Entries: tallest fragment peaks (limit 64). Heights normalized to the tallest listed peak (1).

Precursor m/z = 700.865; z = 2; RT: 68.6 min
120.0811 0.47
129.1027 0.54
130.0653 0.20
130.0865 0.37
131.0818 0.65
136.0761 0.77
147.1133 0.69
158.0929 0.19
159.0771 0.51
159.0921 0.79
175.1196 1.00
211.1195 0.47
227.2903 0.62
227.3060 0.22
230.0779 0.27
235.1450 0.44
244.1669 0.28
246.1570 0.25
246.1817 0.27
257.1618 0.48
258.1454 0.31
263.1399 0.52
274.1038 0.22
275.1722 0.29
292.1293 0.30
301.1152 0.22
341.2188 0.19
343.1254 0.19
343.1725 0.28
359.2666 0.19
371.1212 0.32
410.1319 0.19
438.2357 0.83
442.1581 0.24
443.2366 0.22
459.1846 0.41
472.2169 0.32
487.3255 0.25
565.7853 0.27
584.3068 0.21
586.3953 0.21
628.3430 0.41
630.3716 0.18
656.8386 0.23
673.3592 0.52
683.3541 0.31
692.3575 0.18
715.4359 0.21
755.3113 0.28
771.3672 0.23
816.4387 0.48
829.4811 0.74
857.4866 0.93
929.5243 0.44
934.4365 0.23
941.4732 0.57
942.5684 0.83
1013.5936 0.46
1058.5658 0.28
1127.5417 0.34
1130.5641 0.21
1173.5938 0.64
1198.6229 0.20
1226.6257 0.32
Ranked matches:
- ARDEIDAAVWVR: 50%
- ARDEIDAVAWVR: 40%
The fragments do not clearly separate these candidates.
Assigned peaks for the first candidate:
120.0811 0.47 <unassigned>
129.1027 0.54 <unassigned>
130.0653 0.20 <unassigned>
130.0865 0.37 <unassigned>
131.0818 0.65 <unassigned>
136.0761 0.77 <unassigned>
147.1133 0.69 <unassigned>
158.0929 0.19 <y(1)-NH3>
159.0771 0.51 <unassigned>
159.0921 0.79 <imm(W)>
175.1196 1.00 <y(1)>
211.1195 0.47 <b(2)-NH3>
227.2903 0.62 <unassigned>
227.3060 0.22 <unassigned>
230.0779 0.27 <unassigned>
235.1450 0.44 <unassigned>
244.1669 0.28 <unassigned>
246.1570 0.25 <unassigned>
246.1817 0.27 <unassigned>
257.1618 0.48 <y(2)-NH3>
258.1454 0.31 <unassigned>
263.1399 0.52 <unassigned>
274.1038 0.22 <unassigned>
275.1722 0.29 <unassigned>
292.1293 0.30 <unassigned>
301.1152 0.22 <unassigned>
341.2188 0.19 <unassigned>
343.1254 0.19 <unassigned>
343.1725 0.28 <b(3)>
359.2666 0.19 <unassigned>
371.1212 0.32 <unassigned>
410.1319 0.19 <unassigned>
438.2357 0.83 <unassigned>
442.1581 0.24 <unassigned>
443.2366 0.22 <unassigned>
459.1846 0.41 <unassigned>
472.2169 0.32 <b(4)>
487.3255 0.25 <unassigned>
565.7853 0.27 <unassigned>
584.3068 0.21 <unassigned>
586.3953 0.21 <unassigned>
628.3430 0.41 <unassigned>
630.3716 0.18 <y(5)>
656.8386 0.23 <y(11)-NH3++>
673.3592 0.52 <unassigned>
683.3541 0.31 <unassigned>
692.3575 0.18 <parent-NH3++>
715.4359 0.21 <unassigned>
755.3113 0.28 <unassigned>
771.3672 0.23 <b(7)>
816.4387 0.48 <y(7)>
829.4811 0.74 <unassigned>
857.4866 0.93 <unassigned>
929.5243 0.44 <y(8)>
934.4365 0.23 <unassigned>
941.4732 0.57 <b(9)>
942.5684 0.83 <unassigned>
1013.5936 0.46 <unassigned>
1058.5658 0.28 <y(9)>
1127.5417 0.34 <b(10)>
1130.5641 0.21 <unassigned>
1173.5938 0.64 <y(10)>
1198.6229 0.20 <a(11)>
1226.6257 0.32 <b(11)>

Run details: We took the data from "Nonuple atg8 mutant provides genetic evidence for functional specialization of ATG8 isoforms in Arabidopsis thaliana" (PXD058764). Derived from Arabidopsis thaliana. Digestion enzyme: trypsin. Spectra were recorded on Orbitrap Exploris 480 using HCD fragmentation.